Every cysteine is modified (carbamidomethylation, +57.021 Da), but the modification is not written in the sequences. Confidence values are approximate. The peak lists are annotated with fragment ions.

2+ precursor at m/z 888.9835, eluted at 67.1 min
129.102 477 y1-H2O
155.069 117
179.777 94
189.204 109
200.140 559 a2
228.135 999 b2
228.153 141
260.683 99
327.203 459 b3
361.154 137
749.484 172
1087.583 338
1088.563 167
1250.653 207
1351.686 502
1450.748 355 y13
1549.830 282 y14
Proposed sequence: NLVLLDLCFSSVTAPK
Est. probability: 60%
Not ruled out: something else [40%]

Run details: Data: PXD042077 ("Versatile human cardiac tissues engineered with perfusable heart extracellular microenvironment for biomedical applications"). Source species: Sus scrofa domesticus. Sample conditions: material: decellularized heart extracellular matrix hydrogel. The digestion used trypsin. For these measurements the instrument was Q Exactive HF and fragmentation was done by HCD.